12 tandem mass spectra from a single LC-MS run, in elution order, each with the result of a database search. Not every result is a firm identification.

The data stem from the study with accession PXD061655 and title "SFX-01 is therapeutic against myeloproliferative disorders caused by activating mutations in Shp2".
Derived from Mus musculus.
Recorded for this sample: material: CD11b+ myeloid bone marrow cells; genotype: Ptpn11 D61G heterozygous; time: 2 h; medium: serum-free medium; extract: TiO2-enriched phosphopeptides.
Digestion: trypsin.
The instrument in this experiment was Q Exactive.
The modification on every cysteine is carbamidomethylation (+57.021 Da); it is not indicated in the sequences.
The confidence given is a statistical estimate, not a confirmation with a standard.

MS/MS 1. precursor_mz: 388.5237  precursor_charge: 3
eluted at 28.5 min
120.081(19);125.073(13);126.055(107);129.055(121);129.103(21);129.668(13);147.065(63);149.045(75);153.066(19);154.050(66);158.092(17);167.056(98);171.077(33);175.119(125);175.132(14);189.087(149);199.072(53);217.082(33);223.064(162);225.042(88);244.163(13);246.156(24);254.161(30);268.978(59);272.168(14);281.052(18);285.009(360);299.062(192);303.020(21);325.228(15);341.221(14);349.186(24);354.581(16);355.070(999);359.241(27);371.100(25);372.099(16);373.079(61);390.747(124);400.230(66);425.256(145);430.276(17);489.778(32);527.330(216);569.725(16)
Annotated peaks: 527.330 [y5+]; 189.087 [a2+]; 425.256 [y8-H3PO4++]; 175.119 [y1+]; 390.747 [y7++]; 199.072 [b2-H2O+]; 217.082 [b2+]; 489.778 [y9-H3PO4++]; 359.241 [y3+]; 246.156 [y2+]; 158.092 [y1-NH3+]; 430.276 [y4+]
Top hit: SES[+79.9663]PRPALAR (prob. 99%)

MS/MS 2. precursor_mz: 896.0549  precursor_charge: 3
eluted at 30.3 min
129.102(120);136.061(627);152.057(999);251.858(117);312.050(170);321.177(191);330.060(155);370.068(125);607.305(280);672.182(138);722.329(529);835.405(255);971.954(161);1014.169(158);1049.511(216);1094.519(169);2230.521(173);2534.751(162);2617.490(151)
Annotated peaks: 722.329 [y7+]; 607.305 [y6+]; 1049.511 [y10+]; 321.177 [y3+]; 129.102 [y1-H2O+]
Top hit: LEHSKESQESADQS[+79.9663]DVIDSQASSK as its M+1 isotope (prob. 15%); or LEHSKESQES[+79.9663]ADQSDVIDSQASSK as its M+1 isotope (prob. 15%); or LEHS[+79.9663]KESQESADQSDVIDSQASSK as its M+1 isotope (prob. 15%); or LEHSKES[+79.9663]QESADQSDVIDSQASSK as its M+1 isotope (prob. 15%)

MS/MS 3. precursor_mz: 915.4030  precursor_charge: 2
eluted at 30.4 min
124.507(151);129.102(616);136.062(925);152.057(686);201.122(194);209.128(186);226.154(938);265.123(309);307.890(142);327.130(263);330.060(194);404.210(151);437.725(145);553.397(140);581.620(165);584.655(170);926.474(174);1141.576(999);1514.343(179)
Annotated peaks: 1141.576 [b11+]; 226.154 [b2+]; 265.123 [y2+]; 201.122 [y2-CH4SO+]; 209.128 [b2-NH3+]; 926.474 [b9+]
Top hit: KPSELNGEASKS[+79.9663]QEM[+15.9949]V (prob. 40%); or KPSELNGEAS[+79.9663]KSQEM[+15.9949]V (prob. 20%); or KPS[+79.9663]ELNGEASKSQEM[+15.9949]V (prob. 10%)

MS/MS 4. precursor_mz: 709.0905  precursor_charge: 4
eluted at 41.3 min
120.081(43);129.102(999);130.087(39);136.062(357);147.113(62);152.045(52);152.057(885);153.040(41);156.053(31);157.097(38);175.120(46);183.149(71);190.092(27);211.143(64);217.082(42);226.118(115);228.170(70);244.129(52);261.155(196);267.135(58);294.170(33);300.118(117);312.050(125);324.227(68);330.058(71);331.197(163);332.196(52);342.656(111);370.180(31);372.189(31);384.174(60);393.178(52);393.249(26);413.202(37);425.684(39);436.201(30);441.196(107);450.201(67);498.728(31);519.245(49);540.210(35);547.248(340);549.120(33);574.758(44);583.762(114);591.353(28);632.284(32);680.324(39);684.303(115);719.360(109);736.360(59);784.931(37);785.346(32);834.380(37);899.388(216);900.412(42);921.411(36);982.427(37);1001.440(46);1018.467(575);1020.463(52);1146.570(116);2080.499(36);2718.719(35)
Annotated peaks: 129.102 [y1-H2O+]; 1018.467 [y9+]; 547.248 [b5+]; 899.388 [b8+]; 261.155 [y2+]; 300.118 [int(PSD)]; 1146.570 [y10+]; 684.303 [b6+]; 583.762 [b11-H3PO4++]; 342.656 [b6++]; 719.360 [y6+]; 441.196 [b8-H2O++]; 324.227 [int(PLL)]; 450.201 [b8++]; 147.113 [y1+]; 384.174 [b7-H2O++]; 393.178 [b7++]; 244.129 [y2-NH3+]; 519.245 [y4+]; 1001.440 [y9-NH3+]; 130.087 [y1-NH3+]; 834.380 [y7+]; 413.202 [int(PSDL)]; 784.931 [y14++]; 921.411 [y8+]; 632.284 [b12-H3PO4++]; 785.346 [b7+]; 498.728 [b9++]; 372.189 [y3-H2O+]
Top hit: RTSSDHTNPTS[+79.9663]PLLVKPSDLSEENK as its M+1 isotope (prob. 85%); or RTSSDHTNPT[+79.9663]SPLLVKPSDLSEENK as its M+1 isotope (prob. 10%)

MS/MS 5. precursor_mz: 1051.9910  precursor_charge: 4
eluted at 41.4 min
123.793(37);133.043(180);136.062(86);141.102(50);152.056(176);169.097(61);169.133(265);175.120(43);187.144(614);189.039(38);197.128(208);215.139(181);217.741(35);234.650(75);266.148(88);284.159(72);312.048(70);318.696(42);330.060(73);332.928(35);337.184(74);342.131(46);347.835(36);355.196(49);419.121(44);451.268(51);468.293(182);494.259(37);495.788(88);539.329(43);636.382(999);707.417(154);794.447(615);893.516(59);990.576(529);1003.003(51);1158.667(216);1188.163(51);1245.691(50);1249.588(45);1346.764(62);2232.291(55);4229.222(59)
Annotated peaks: 636.382 [y6+]; 794.447 [y8+]; 187.144 [a2+]; 990.576 [y10+]; 1158.667 [y12+]; 197.128 [b2-H2O+]; 468.293 [y4+]; 215.139 [b2+]; 133.043 [imm(C(cam))]; 707.417 [y7+]; 495.788 [y10++]; 266.148 [int(PAP)]; 234.650 [y4++]; 337.184 [int(APAP)]; 284.159 [int(PVS)]; 1346.764 [y14+]; 169.097 [int(PA)]; 893.516 [y9+]; 451.268 [y4-NH3+]; 141.102 [int(PA-CO)]; 1245.691 [y13+]; 355.196 [int(APVS)]; 419.121 [int(CEE)]; 175.120 [y1+]; 539.329 [y5+]; 318.696 [y6++]
Top hit: TLCEEEDEGHIRPQQAAARPSS[+79.9663]AEDTSPAPVSAPAPPVR as its M+1 isotope (prob. 30%); or TLCEEEDEGHIRPQQAAARPS[+79.9663]SAEDTSPAPVSAPAPPVR as its M+1 isotope (prob. 30%); or TLCEEEDEGHIRPQQAAARPSSAEDTS[+79.9663]PAPVSAPAPPVR as its M+1 isotope (prob. 15%); or TLCEEEDEGHIRPQQAAARPSSAEDT[+79.9663]SPAPVSAPAPPVR as its M+1 isotope (prob. 10%)

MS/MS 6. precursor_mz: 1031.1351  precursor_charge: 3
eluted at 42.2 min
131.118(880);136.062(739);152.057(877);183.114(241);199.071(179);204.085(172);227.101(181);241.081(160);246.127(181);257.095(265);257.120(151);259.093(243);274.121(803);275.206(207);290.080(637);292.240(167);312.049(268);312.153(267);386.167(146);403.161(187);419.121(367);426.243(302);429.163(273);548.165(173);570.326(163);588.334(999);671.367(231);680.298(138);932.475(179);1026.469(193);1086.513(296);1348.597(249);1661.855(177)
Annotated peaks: 588.334 [y5+]; 274.121 [b2+]; 419.121 [int(CEE)]; 671.367 [y6-H3PO4+]; 275.206 [y2+]; 1026.469 [y9+]; 403.161 [b3+]; 246.127 [a2+]; 548.165 [int(CEEE)]; 570.326 [y5-H2O+]; 386.167 [int(QAAD)]
Top hit: ICEEETGSTSIQAADSTAVNGSIT[+79.9663]PTDKK as its M+1 isotope (prob. 55%)

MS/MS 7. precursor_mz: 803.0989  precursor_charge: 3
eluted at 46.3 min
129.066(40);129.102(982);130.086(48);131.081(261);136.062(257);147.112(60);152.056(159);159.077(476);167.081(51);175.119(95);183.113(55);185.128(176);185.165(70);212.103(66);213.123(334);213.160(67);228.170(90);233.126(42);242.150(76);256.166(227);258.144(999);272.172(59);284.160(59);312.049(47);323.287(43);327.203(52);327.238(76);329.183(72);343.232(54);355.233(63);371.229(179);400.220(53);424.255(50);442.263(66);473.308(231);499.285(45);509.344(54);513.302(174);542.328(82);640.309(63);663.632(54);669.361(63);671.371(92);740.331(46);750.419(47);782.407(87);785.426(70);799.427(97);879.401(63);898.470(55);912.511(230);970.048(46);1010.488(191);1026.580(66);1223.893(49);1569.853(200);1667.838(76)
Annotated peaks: 258.144 [b3+]; 129.102 [y1-H2O+]; 159.077 [b2+]; 131.081 [a2+]; 473.308 [y4+]; 912.511 [y8-H3PO4+]; 256.166 [int(IAA)]; 1569.853 [y15-H3PO4+]; 1010.488 [y8+]; 371.229 [b4+]; 185.128 [int(IA)]; 513.302 [b6+]; 799.427 [y7-H3PO4+]; 671.371 [y6-H3PO4+]; 228.170 [int(VK)]; 542.328 [y5-H3PO4+]; 242.150 [int(LQ)]; 1667.838 [y15+]; 785.426 [y15-H3PO4++]; 185.165 [int(VI-CO)]; 213.160 [int(VI)]; 1026.580 [y20-H3PO4++]; 442.263 [b5+]; 355.233 [int(AVIA)]; 879.401 [y7-H2O+]; 640.309 [y5+]; 147.112 [y1+]; 898.470 [y16++]; 343.232 [a4+]; 400.220 [y7-H3PO4++]; 327.203 [int(PTK)]; 424.255 [b5-H2O+]; 130.086 [y1-NH3+]; 970.048 [y19-H3PO4++]
Top hit: SAVIAAVKPLSSSSVLQES[+79.9663]PTKK (prob. 99%)

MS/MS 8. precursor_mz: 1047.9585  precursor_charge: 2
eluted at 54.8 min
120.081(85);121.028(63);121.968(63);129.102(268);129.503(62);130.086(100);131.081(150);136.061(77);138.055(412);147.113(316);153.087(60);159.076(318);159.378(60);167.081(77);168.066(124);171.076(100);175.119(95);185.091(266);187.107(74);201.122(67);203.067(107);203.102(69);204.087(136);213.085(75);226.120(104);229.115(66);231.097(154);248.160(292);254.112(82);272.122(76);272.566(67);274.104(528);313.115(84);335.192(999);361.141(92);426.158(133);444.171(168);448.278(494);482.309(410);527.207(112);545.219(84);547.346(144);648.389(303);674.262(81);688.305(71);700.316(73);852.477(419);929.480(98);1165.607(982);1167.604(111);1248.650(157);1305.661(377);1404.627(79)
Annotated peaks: 335.192 [y3+]; 1165.607 [y11+]; 274.104 [b3+]; 448.278 [y4+]; 852.477 [y8+]; 1305.661 [y13-H3PO4+]; 159.076 [b2+]; 147.113 [y1+]; 648.389 [y6+]; 248.160 [y2+]; 129.102 [y1-H2O+]; 185.091 [int(TT-H2O)]; 444.171 [b5-H2O+]; 1248.650 [y12-H3PO4+]; 231.097 [int(TE)]; 131.081 [a2+]; 547.346 [y5+]; 203.067 [int(DS)]; 130.086 [y1-NH3+]; 361.141 [b4+]; 120.081 [imm(F)]; 545.219 [b6-H2O+]; 674.262 [b7-H2O+]; 213.085 [int(TE-H2O)]; 203.102 [int(TT)]; 201.122 [int(TV)]
Top hit: SADSTTEGT[+79.9663]PTDGFTVLSTK (prob. 99%)

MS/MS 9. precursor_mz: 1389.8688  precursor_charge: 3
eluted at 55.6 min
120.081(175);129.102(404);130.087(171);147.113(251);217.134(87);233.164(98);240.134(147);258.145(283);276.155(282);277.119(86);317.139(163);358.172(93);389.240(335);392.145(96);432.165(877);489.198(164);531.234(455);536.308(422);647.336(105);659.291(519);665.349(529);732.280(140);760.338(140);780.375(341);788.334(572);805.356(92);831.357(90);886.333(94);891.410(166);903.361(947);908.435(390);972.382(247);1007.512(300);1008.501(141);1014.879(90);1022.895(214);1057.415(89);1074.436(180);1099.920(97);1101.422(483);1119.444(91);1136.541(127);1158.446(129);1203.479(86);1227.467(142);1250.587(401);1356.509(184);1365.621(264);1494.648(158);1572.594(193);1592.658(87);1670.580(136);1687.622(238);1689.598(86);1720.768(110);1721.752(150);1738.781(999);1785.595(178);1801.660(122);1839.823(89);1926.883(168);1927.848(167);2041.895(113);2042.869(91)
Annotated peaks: 1738.781 [y14+]; 903.361 [b7+]; 432.165 [b3+]; 788.334 [b6+]; 665.349 [y5+]; 659.291 [b5+]; 1101.422 [b9-H3PO4+]; 531.234 [b4+]; 536.308 [y4+]; 129.102 [y1-H2O+]; 1250.587 [y10+]; 908.435 [y7+]; 780.375 [y6+]; 389.240 [y3+]; 1007.512 [y8+]; 258.145 [y2-H2O+]; 276.155 [y2+]; 1365.621 [y11+]; 147.113 [y1+]; 972.382 [b8-H3PO4+]; 1785.595 [b15-H3PO4+]; 120.081 [imm(F)]; 130.087 [y1-NH3+]; 891.410 [y7-NH3+]; 489.198 [int(PFED)]; 317.139 [b2+]; 1494.648 [y12+]; 1721.752 [y14-NH3+]; 760.338 [a6+]; 732.280 [int(PFEDNE)]; 1158.446 [b10-H3PO4+]; 1136.541 [y9+]; 2041.895 [y17+]; 1720.768 [y14-H2O+]; 647.336 [y5-H2O+]; 392.145 [int(FED)]; 886.333 [b7-NH3+]; 358.172 [int(DNK)]; 1839.823 [y15+]; 277.119 [int(FE)]
Top hit: RCDVQEDS[+79.9663]EGS[+79.9663]ETDDNKDSTPFEDNEVQDEFLEK as its M+1 isotope (prob. 65%); or RCDVQEDS[+79.9663]EGSET[+79.9663]DDNKDSTPFEDNEVQDEFLEK as its M+1 isotope (prob. 30%)

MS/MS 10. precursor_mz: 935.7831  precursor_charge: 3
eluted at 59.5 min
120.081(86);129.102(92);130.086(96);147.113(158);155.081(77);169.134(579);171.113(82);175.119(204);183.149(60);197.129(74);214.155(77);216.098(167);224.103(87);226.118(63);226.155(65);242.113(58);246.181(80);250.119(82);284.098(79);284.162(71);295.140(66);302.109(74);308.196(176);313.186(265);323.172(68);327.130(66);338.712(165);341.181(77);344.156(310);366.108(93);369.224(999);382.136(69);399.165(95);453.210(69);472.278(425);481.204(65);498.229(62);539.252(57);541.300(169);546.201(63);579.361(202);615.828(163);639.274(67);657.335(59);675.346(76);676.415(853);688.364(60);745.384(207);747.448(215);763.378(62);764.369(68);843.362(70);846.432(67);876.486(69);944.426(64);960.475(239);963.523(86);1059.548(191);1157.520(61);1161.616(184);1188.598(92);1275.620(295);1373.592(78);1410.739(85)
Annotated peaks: 369.224 [y3+]; 676.415 [y6+]; 344.156 [b3+]; 747.448 [y7+]; 175.119 [y1+]; 579.361 [y5+]; 1161.616 [y11+]; 308.196 [int(PPL)]; 216.098 [b2+]; 338.712 [y6++]; 615.828 [y12-H3PO4++]; 366.108 [int(PTS[+79.9663])]; 120.081 [imm(F)]; 963.523 [y9+]; 675.346 [b6+]; 876.486 [y8+]; 327.130 [b3-NH3+]; 657.335 [b6-H2O+]
Top hit: TNQIFASTSTDLPTS[+79.9663]PTSEAPPLPPR (prob. 85%)

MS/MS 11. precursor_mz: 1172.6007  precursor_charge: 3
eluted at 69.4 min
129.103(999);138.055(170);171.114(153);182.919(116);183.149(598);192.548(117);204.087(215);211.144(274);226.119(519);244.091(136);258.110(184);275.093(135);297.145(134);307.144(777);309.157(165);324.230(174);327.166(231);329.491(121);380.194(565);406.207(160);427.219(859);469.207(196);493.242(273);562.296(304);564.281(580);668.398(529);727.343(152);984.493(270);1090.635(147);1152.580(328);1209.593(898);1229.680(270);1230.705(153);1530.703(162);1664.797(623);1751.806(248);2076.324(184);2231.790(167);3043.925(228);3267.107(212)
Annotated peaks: 129.103 [y1-H2O+]; 1209.593 [y12+]; 427.219 [int(PLTD)]; 307.144 [y2+]; 1664.797 [y16+]; 183.149 [int(LP-CO)]; 564.281 [y5+]; 380.194 [int(PGPQ)]; 668.398 [b6+]; 226.119 [int(PQ)]; 1152.580 [y11+]; 211.144 [int(LP)]; 493.242 [y4+]; 984.493 [y9+]; 1229.680 [b12-H3PO4+]; 1751.806 [y17+]; 327.166 [int(PTQ)]; 258.110 [int(QE)]; 324.230 [int(LPL)]; 309.157 [int(PTQ-H2O)]; 406.207 [y3+]; 171.114 [int(GL)]; 727.343 [y6+]
Top hit: KLPLTDPGPQS[+79.9663]LPLLLSPTQEGPASGLYASVCK as its M+1 isotope (prob. 80%); or KLPLTDPGPQSLPLLLS[+79.9663]PTQEGPASGLYASVCK as its M+1 isotope (prob. 10%)

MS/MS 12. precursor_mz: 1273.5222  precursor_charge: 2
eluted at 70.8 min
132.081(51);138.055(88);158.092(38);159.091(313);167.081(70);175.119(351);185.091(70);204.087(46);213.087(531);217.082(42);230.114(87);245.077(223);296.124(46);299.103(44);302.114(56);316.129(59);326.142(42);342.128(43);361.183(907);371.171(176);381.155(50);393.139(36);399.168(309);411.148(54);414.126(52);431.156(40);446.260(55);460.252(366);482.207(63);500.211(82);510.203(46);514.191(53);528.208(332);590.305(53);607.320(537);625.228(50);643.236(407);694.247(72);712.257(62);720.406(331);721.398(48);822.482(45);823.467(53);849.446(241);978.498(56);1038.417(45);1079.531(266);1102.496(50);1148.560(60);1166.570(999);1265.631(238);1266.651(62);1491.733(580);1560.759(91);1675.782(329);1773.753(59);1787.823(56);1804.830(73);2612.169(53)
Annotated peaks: 1166.570 [y10+]; 361.183 [y3+]; 1491.733 [y13+]; 607.320 [y5+]; 213.087 [int(PD)]; 643.236 [b5+]; 460.252 [y4+]; 175.119 [y1+]; 528.208 [int(EPDW)]; 720.406 [y6+]; 1675.782 [y15-H3PO4+]; 159.091 [imm(W)]; 399.168 [int(PDW)]; 1079.531 [y9+]; 849.446 [y7+]; 1265.631 [y11+]; 245.077 [b2+]; 1560.759 [y14-H3PO4+]; 1804.830 [y16-H3PO4+]; 185.091 [int(PD-CO)]; 1148.560 [y10-H2O+]; 316.129 [int(WE)]; 1773.753 [y15+]; 978.498 [y8+]; 302.114 [int(DW)]; 625.228 [b5-H2O+]; 342.128 [b3+]; 217.082 [a2+]; 431.156 [int(DWE)]; 158.092 [y1-NH3+]
Top hit: DEPDWEDS[+79.9663]PEVSTEELFVGER as its M+1 isotope (prob. 98%)